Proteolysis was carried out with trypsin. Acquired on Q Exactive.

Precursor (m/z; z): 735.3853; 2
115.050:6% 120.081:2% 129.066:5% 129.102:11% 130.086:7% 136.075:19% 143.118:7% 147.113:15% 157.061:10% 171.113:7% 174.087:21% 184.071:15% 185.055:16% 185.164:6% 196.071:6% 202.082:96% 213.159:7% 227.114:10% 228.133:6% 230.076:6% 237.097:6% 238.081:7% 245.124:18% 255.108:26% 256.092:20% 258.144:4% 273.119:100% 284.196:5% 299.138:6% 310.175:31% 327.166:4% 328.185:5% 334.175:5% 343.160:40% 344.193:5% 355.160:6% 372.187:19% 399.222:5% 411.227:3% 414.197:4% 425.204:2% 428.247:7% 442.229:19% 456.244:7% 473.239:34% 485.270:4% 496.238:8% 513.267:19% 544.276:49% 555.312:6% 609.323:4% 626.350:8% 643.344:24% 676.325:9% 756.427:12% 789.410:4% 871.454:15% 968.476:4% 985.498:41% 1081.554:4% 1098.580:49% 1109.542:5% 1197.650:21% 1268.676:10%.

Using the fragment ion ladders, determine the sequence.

With a charge of 2+, the precursor at m/z 735.3853 amounts to 1468.756 Da as a neutral molecule.

Reading from the C-terminal end, the y series starts at water plus a proton (19.018):
y1 147.113: +128.095 = K
y2 310.175: +163.062 = Y
y3 473.239: +163.064 = Y
y4 544.276: +71.037 = A
y5 643.344: +99.068 = V
y6 756.427: +113.083 = L/I
y7 871.454: +115.027 = D
y8 985.498: +114.044 = N
y9 1098.580: +113.082 = L/I
y10 1197.650: +99.070 = V
y11 1268.676: +71.026 = A
Step from the final y ion to the whole peptide (MH+): 201.09 = a gap, perhaps N + S

Series: b; read from: N-terminus; start: a proton (1.007):
b2 202.082: +201.075 = a gap, perhaps N + S
b3 273.119: +71.037 = A
b4 372.187: +99.068 = V
b5 485.270: +113.083 = L/I

Sequence with mass gaps: [201.075]AVLNDLVAYYK. L stands for leucine or isoleucine, which have the same mass.

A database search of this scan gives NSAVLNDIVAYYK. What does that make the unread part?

The gap of 201.075 is NS, calculated 201.075.
Whole peptide: calculated 1468.756 Da, measured 1468.756.

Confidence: confident
Labelled peaks: {"y1-H2O": 129.102, "y1-NH3": 130.086, "imm Y": 136.075, "internal-AV-CO": 143.118, "y1": 147.113, "internal-AV": 171.113, "a2": 174.087, "b2-H2O": 184.071, "b2-NH3": 185.055, "internal-VL-CO": 185.164, "b2": 202.082, "internal-VL": 213.159, "internal-LN": 228.133, "internal-ND": 230.076, "a3": 245.124, "b3-H2O": 255.108, "b3-NH3": 256.092, "internal-SAV": 258.144, "b3": 273.119, "internal-AVL": 284.196, "y2": 310.175, "internal-DIV": 328.185, "internal-VAY": 334.175, "internal-LND": 343.160, "a4": 344.193, "b4-NH3": 355.160, "b4": 372.187, "internal-DIVA": 399.222, "internal-VLND": 442.229, "internal-LNDI": 456.244, "y3": 473.239, "b5": 485.270, "y4": 544.276, "y5": 643.344, "y6": 756.427, "y7": 871.454, "y8-NH3": 968.476, "y8": 985.498, "y9-NH3": 1081.554, "y9": 1098.580, "y10": 1197.650, "y11": 1268.676}